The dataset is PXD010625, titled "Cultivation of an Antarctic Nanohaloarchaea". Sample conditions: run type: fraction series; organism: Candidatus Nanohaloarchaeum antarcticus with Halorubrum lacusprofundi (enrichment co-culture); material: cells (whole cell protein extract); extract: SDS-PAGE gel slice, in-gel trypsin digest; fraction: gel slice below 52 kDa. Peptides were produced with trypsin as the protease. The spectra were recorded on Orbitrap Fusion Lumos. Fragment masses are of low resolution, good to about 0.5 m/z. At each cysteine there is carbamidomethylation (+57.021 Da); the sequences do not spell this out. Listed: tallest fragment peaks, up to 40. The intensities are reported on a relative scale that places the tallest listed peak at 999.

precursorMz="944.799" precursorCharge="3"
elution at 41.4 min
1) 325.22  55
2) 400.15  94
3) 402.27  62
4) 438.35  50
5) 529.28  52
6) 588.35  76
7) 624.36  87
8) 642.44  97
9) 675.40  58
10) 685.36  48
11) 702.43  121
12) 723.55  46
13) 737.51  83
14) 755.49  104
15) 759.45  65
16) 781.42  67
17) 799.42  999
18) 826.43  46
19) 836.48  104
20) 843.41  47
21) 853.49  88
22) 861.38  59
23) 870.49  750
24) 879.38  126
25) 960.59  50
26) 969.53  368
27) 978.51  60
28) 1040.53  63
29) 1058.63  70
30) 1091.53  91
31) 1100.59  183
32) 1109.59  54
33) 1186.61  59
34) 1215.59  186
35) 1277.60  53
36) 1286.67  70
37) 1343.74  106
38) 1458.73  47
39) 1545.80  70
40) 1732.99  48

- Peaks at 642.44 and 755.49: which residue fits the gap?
  For a gap of 113.05, the match is leucine or isoleucine (L/I), with residue mass 113.08.

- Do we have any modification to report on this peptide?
  No reportable modification.

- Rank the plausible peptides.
  GATILGELVGFGATSDGADMVAPNGEGAVR - confident

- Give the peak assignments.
  402.27 -> y4; 588.35 -> y6 +GE; 702.43 -> y7 +N; 799.42 -> y8 +P; 400.15 -> y8++; 870.49 -> y9 +A; 969.53 -> y10 +V; 1100.59 -> y11 +M; 1215.59 -> y12 +D; 1286.67 -> y13 +A; 1343.74 -> y14 +G; 1458.73 -> y15 +D; 1545.80 -> y16 +S; 642.44 -> b7; 755.49 -> b8 +L; 1058.63 -> b11 +VGF; 1186.61 -> b13 +GA; 1732.99 -> b19; 685.36 -> y7-NH3; 781.42 -> y8-H2O; 853.49 -> y9-NH3; 325.22 -> b4-H2O; 438.35 -> b5-H2O; 624.36 -> b7-H2O; 737.51 -> b8-H2O; 836.48 -> b9-H2O; 1040.53 -> b11-H2O; 879.38 -> y19-NH3++ or y19-H2O++

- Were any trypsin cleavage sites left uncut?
  None were missed.

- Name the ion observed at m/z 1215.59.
  The identity of the m/z 1215.59 peak is y12: the last 12 residues (DMVAPNGEGAVR), charge 1+.

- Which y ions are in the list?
  y4, y6, y7, y8, y9, y10, y11, y12, y13, y14, y15 and y16.

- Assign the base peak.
  Peak m/z 799.42 -> y8: the last 8 residues (PNGEGAVR), charge 1+.